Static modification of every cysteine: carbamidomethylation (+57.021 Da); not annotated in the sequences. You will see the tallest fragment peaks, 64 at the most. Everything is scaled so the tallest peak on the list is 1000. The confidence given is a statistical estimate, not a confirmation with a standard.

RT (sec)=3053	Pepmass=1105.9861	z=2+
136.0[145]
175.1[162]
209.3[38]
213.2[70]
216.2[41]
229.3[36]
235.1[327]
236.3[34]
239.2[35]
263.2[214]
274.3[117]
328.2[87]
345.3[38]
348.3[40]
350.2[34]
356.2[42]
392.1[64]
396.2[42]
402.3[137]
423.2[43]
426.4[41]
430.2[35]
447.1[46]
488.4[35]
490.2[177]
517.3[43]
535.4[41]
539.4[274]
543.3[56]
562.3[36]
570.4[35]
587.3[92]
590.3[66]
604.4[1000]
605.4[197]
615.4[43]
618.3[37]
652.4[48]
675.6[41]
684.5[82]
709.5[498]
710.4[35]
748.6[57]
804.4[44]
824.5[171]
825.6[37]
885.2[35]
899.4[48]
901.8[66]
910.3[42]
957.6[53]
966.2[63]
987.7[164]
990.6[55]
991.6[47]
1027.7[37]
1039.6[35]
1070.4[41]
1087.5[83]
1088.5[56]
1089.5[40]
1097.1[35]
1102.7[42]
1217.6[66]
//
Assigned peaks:
175.1  y1
274.3  y2
402.3  y3
539.4  y4
652.4  y5
709.5  y6
824.5  y7
987.7  y8
1102.7  y9
1217.6  y10
263.2  b2
392.1  b3
590.3  b5-H2O
235.1  a2
1097.1  precursor-H2O 2+
710.4  y6 13C
825.6  y7 13C
Assignment: YVETDNTGNDDYDGLHQVR [0.99]
Elemental formula: C92H135N27O37
Precursor mass error: +2.9 ppm
Bonds covered: 12 of 18
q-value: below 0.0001
Measured neutral mass: 2209.958 Da
Order taken from the database: Y1-V2, T4-N9

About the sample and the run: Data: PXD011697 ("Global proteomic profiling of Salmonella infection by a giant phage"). Taxon: Salmonella phage SPN3US. The sample: material: cells; medium: M9CA medium with glucose. The proteins had been digested by trypsin. The mass spectrometer was Orbitrap Fusion Lumos. Low-resolution MS/MS; allow 0.5 m/z on fragment masses.